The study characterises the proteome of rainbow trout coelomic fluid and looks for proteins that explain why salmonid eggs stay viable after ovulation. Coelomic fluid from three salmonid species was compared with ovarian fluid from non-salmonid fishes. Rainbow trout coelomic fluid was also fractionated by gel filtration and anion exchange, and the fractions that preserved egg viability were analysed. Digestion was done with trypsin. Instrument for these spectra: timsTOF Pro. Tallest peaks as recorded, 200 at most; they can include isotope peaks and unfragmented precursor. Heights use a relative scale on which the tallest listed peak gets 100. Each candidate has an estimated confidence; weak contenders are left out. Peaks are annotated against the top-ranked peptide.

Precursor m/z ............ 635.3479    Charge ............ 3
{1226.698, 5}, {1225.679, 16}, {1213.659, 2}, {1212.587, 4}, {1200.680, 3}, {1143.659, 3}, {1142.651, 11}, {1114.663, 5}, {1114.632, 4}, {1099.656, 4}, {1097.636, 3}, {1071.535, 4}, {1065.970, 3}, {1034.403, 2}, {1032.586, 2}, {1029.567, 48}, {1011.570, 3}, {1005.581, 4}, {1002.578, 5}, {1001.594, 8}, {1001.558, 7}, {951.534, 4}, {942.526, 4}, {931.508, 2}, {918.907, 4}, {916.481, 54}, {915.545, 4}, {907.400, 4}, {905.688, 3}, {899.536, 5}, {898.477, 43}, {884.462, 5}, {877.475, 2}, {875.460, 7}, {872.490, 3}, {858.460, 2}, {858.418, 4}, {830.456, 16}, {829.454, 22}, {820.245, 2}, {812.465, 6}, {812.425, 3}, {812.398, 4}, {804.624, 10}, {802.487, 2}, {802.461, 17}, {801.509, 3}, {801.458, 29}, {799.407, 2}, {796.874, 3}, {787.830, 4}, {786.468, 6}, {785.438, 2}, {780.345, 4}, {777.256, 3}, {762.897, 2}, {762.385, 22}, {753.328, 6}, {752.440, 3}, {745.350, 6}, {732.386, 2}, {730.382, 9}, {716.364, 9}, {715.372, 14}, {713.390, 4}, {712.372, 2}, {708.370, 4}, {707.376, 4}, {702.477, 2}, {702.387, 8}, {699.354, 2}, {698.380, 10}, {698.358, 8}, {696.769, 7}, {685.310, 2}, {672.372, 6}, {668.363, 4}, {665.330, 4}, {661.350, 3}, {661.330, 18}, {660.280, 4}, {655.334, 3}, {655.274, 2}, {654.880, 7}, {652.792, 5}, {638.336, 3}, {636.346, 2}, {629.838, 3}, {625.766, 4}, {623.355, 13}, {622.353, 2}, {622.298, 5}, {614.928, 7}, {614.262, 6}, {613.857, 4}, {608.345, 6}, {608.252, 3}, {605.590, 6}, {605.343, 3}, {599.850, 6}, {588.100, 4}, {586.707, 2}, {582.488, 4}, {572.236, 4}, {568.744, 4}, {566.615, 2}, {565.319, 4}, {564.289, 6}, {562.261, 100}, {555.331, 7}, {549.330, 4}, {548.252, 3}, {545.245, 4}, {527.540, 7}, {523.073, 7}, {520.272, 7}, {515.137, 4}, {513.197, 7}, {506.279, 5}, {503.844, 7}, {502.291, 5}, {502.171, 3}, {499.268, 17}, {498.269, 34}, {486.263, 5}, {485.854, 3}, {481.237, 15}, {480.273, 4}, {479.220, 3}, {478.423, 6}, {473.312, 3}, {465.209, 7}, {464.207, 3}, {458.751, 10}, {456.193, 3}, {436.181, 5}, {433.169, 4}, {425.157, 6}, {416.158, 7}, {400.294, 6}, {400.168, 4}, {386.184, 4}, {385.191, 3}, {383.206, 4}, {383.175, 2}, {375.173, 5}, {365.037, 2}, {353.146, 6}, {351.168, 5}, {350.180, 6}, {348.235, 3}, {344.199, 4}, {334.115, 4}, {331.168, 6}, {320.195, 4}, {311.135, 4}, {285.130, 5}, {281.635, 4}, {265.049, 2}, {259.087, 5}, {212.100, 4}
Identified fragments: {"351.168": "y3 +GM[Oxidation]K", "465.209": "y4 +N", "562.261": "y5 +P", "281.635": "y5^2", "661.330": "y6 +V", "331.168": "y6^2", "762.385": "y7 +T", "875.460": "y8 +L", "661.350": "y12^2", "486.263": "b4", "730.382": "b6 +PF", "829.454": "b7 +V", "916.481": "b8 +S", "458.751": "b8^2", "1029.567": "b9 +L", "1142.651": "b10 +L", "622.353": "b11^2 +T", "698.380": "y7-CH4SO", "745.350": "y7-NH3", "712.372": "b6-H2O", "812.425": "b7-NH3", "898.477": "b8-H2O", "1011.570": "b9-H2O", "506.279": "b9-H2O^2", "1225.679": "b11-H2O", "702.387": "a6", "801.458": "a7", "1114.663": "a10", "212.100": "int PN", "416.158": "int PNGM[Oxidation]", "802.461": "a7 iso1", "830.456": "b7 iso1", "1143.659": "b10 iso1"}
What it could be:
#1 SIERPFVSLLTVPNGM[Oxidation]K 99%
Molecular formula: C85H142N22O25S
Bonds covered: 11 of 16
Precursor neutral mass: 1903.022 Da
Residues whose order the peaks leave open: S1-R4, G15-K17